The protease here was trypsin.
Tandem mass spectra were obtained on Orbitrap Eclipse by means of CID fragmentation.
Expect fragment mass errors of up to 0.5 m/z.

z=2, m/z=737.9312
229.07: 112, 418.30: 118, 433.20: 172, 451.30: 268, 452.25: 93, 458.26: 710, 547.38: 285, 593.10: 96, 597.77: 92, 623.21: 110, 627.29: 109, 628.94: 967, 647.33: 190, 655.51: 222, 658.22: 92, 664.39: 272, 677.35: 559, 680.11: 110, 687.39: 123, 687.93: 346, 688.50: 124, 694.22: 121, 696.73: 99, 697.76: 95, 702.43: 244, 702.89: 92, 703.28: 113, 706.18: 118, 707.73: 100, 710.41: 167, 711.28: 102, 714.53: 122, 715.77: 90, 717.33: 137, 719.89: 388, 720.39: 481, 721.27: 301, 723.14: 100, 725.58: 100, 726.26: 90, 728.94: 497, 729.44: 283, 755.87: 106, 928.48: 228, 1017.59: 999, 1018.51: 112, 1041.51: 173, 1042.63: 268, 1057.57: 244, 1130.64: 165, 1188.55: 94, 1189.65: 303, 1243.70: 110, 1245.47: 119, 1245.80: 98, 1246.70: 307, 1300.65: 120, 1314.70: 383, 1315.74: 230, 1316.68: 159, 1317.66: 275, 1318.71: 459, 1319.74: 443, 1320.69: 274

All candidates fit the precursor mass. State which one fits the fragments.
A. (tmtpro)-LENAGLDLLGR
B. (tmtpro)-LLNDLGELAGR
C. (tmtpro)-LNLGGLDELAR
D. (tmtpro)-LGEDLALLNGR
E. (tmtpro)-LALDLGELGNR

Choice A ((tmtpro)-LENAGLDLLGR). Per candidate, the matched b and y ions number 9 for A, 5 for B, 4 for C, 5 for D and 4 for E.

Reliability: confident, 99%
Labelled peaks: 458.26 [y4] | 928.48 [y9] | 1057.57 [y10] | 418.30 [b1] | 547.38 [b2] | 1017.59 [b7] | 1130.64 [b8] | 1243.70 [b9] | 1300.65 [b10] | 728.94 [precursor-H2O++] | 1018.51 [b7 isotope]